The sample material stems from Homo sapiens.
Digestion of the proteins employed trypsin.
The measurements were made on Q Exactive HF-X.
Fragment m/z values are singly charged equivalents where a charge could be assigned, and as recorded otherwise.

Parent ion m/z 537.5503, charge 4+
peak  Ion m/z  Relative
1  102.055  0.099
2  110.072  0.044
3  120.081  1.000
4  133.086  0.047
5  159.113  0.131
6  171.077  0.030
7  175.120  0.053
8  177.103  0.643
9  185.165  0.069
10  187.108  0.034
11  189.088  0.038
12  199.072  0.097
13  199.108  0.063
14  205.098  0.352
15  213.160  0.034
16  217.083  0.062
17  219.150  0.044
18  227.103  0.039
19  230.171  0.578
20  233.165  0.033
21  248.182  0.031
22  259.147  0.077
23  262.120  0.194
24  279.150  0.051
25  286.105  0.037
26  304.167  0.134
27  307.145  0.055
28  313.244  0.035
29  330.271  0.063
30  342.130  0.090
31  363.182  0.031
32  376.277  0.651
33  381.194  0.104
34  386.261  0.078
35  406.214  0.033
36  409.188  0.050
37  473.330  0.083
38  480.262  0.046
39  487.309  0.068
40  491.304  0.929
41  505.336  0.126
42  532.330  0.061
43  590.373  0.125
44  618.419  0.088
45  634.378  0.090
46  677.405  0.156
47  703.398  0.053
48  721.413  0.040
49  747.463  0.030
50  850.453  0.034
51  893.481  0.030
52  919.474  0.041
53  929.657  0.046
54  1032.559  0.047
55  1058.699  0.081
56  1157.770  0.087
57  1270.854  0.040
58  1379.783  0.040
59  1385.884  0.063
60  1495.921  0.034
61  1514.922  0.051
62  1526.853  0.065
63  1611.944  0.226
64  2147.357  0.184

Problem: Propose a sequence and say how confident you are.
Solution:
1) GFGFVLFK[+229.1629]ESESVDK[+229.1629], probability 99%

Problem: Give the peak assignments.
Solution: 120.081 (imm(F)), 491.304 (y2), 376.277 (y1), 177.103 (a2), 230.171 (whole tag), 205.098 (b2), 262.120 (b3), 677.405 (y4), 304.167 (int GFV), 159.113 (int SV-CO), 505.336 (int FK[+229.1629]), 590.373 (y3), 381.194 (a4), 102.055 (imm(E)), 199.072 (int ES-H2O), 634.378 (int FK[+229.1629]E), 618.419 (int LFK[+229.1629]), 185.165 (int VL-CO), 487.309 (int K[+229.1629]E), 1526.853 (y9), 217.083 (int ES), 409.188 (b4), 1379.783 (y8), 721.413 (int FK[+229.1629]ES), 189.088 (int ES-CO), 213.160 (int VL), 187.108 (int SV), 893.481 (y6), 747.463 (int LFK[+229.1629]E)